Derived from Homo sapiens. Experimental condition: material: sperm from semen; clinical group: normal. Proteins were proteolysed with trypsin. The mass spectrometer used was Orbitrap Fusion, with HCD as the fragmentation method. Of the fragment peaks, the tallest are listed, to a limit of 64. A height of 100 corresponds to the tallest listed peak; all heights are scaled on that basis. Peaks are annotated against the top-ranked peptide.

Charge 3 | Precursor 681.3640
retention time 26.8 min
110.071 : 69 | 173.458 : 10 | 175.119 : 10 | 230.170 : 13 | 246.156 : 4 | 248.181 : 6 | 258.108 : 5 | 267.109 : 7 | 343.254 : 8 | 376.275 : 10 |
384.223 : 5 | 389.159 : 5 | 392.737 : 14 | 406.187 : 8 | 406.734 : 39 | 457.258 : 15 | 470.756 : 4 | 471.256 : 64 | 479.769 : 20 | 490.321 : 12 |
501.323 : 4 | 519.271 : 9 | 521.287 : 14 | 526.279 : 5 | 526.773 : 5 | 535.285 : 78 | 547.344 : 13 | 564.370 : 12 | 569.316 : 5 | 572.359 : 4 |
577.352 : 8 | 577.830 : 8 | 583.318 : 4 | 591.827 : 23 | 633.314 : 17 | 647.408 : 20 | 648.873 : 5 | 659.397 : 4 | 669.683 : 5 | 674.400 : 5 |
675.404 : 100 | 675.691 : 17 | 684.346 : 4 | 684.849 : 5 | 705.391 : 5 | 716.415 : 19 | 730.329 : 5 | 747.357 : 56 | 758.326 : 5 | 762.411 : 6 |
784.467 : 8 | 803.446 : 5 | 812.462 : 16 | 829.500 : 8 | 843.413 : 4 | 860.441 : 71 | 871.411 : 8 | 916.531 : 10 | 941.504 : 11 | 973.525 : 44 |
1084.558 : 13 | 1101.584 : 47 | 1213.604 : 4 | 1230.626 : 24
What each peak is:
m/z 175.119: y1 +R
m/z 246.156: y2 +A
m/z 406.187: y3 +C[Carbamidomethyl]
m/z 519.271: y4 +L
m/z 633.314: y5 +N
m/z 747.357: y6 +N
m/z 860.441: y7 +L
m/z 973.525: y8 +L
m/z 1101.584: y9 +Q
m/z 1230.626: y10 +E
m/z 684.346: y11^2 +H
m/z 343.254: b1 +[TMT6plex]-L
m/z 490.321: b2 +F
m/z 547.344: b3 +G
m/z 675.404: b4 +Q
m/z 812.462: b5 +H
m/z 406.734: b5^2
m/z 941.504: b6 +E
m/z 471.256: b6^2
m/z 535.285: b7^2 +Q
m/z 591.827: b8^2 +L
m/z 705.391: b10^2 +LN
m/z 762.411: b11^2 +N
m/z 389.159: y3-NH3
m/z 730.329: y6-NH3
m/z 843.413: y7-NH3
m/z 1084.558: y9-NH3
m/z 1213.604: y10-NH3
m/z 526.279: b7-H2O^2
m/z 526.773: b7-NH3^2
m/z 583.318: b8-NH3^2
m/z 647.408: a4
m/z 784.467: a5
m/z 675.691: prec-NH3^3
m/z 258.108: int. EQ
m/z 267.109: int. HE
m/z 110.071: imm H
m/z 230.170: tag ion
m/z 684.849: y11^2 isotope
Candidate sequences:
- [TMT6plex]-LFGQHEQLLNNLC[Carbamidomethyl]AR (confidence 0.99)
PTMs: a TMT 6/10/11-plex tag on the N-terminus and carbamidomethylation on C13 | Elemental formula: C86[13C]4H145N26[15N]O25S | Calculated mass: 2041.0730 Da | Mass error: -1.4 ppm | Intensity explained: 80% | Bond coverage: 14 of 14 | Observed mass: 2041.070 Da | Order taken from the database: none